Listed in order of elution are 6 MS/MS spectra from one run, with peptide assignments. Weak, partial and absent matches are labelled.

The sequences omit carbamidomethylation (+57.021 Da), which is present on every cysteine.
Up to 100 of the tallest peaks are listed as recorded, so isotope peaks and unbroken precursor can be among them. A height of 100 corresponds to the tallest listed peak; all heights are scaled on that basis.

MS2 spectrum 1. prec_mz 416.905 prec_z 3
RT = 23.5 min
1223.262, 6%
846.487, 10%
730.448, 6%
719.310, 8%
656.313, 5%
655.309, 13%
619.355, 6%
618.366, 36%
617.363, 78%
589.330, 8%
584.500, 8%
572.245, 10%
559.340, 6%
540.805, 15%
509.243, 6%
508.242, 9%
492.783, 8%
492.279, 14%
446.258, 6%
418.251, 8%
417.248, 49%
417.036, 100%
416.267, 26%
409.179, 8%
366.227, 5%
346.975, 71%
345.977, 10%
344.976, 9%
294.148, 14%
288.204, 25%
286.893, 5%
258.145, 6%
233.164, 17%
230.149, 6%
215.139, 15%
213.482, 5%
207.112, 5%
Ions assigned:
446.258 y4
559.340 y5 +I
846.487 y7 +SK[Lactyl]
492.279 y8++ +H
540.805 y9++ +P
589.330 y10++ +P
258.145 y2-H2O
492.783 y8++ isotope
Proposed sequence: APPHSK[Lactyl]IGLEK [0.85] / something else [0.15]
Formula: C56H93N15O17
Calculated monoisotopic mass: 1247.6874 Da
Taxon: Homo sapiens
Measured neutral mass: 1247.693 Da
Residues the ladder does not order: S5-K6, G8-K11

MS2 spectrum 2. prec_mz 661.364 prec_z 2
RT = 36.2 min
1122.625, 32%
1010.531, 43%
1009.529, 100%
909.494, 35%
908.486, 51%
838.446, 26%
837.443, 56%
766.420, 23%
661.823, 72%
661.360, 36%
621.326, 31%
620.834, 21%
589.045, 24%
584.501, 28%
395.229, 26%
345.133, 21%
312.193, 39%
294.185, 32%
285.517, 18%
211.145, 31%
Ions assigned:
766.420 y5
837.443 y6 +A
908.486 y7 +A
1009.529 y8 +T
1122.625 y9 +L
312.193 b3 +TPL
621.326 y4-NH3
294.185 b3-H2O
395.229 b4-H2O
211.145 internal-PL
838.446 y6 isotope
909.494 y7 isotope
1010.531 y8 isotope
Proposed sequence: TPLTAAQQK[Lactyl]YK as its M+1 isotope [0.65] / TPLTAAQQKYK[Lactyl] as its M+1 isotope [0.10] / something else [0.25]
Too few site-determining ions to place the modification firmly.
Measured neutral mass: 1320.713 Da (M+1 peak)

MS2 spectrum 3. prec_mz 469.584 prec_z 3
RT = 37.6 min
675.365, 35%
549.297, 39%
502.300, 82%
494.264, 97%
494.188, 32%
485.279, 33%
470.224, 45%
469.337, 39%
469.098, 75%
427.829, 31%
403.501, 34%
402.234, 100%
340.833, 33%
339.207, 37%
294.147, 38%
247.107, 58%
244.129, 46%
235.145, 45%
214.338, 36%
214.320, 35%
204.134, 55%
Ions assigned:
204.134 y2 +GK
402.234 y4 +PT
549.297 y5 +F
244.129 b2 +DK
Proposed sequence: DKLGAK[Lactyl]GDFPTGK as its M+1 isotope [0.40] / something else [0.60]
Measured neutral mass: 1405.730 Da (M+1 peak)

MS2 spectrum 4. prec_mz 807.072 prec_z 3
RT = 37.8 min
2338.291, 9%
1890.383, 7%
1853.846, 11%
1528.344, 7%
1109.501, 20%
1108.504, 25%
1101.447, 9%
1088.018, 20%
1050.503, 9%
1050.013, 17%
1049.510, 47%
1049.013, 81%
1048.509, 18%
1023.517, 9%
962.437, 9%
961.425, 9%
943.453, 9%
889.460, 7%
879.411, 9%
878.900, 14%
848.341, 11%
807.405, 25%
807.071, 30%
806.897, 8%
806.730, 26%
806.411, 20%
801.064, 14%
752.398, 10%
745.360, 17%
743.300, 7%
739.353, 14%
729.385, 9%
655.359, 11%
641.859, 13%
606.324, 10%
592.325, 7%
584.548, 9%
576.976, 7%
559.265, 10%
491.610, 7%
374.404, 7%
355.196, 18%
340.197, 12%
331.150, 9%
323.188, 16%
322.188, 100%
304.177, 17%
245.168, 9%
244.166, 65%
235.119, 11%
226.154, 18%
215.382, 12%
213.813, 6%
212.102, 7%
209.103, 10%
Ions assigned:
244.166 y2 +PK
559.265 y5 +GEE
848.341 y7 +CE
961.425 y8 +L
1108.504 y9 +F
878.900 y14++
1048.509 y17++ +PNK
322.188 b3 +LAH
655.359 b11++
226.154 y2-H2O
355.196 y3-H2O
304.177 b3-H2O
209.103 internal-AH
212.102 internal-PN
235.119 internal-HP
340.197 internal-PNK
752.398 internal-PNKPK[Lactyl]D
245.168 y2 isotope
323.188 b3 isotope
962.437 y8 isotope
1049.013 y17++ isotope
1049.510 y17++ 2nd isotope
1050.013 y17++ 3rd isotope
1109.501 y9 isotope
Proposed sequence: LAHPNKPK[Lactyl]DHVFLCEGEEPK as its M+2 isotope [0.35] / something else [0.65]
Measured neutral mass: 2418.194 Da (M+2 peak)

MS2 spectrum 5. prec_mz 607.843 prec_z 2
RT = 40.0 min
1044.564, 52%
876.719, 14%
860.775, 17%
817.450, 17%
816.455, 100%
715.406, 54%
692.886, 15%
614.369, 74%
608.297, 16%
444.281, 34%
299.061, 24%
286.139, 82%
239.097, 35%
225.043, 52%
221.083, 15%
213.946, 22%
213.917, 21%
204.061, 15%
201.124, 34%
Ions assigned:
715.406 y6
816.455 y7 +T
1044.564 y9 +DI
286.139 b3 +AVD
Proposed sequence: AVDITTPK[Lactyl]AAR [0.90]
Formula: C52H91N15O18
Calculated monoisotopic mass: 1213.6667 Da
Taxon: Homo sapiens
Measured neutral mass: 1213.671 Da
Residues the ladder does not order: A1-V2, T6-R11

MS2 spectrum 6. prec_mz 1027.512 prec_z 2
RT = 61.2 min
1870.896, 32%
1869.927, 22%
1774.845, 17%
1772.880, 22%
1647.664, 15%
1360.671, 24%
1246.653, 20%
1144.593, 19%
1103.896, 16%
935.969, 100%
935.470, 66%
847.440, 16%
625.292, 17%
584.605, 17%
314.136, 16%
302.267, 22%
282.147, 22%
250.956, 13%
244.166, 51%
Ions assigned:
244.166 y2 +PK
1144.593 y9
1360.671 y11 +DT
1772.880 y15
1869.927 y16 +P
935.470 y16++
282.147 b3 +SPP
314.136 internal-PES
935.969 y16++ isotope
Proposed sequence: SPPPESVDTPTSTK[Lactyl]QWPK [0.40] / something else [0.60]
Measured neutral mass: 2053.009 Da

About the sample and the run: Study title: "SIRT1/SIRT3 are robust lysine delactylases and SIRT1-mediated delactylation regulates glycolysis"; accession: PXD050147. The material is from Homo sapiens. Sample details: strain: HepG2; material: cells; health: hepatoblastoma; genotype: SIRT1 knockout; extract: lysine lactylation peptide enrichment (pan anti-Kla). The protease here was trypsin. For these measurements the instrument was Q Exactive HF and fragmentation was done by HCD.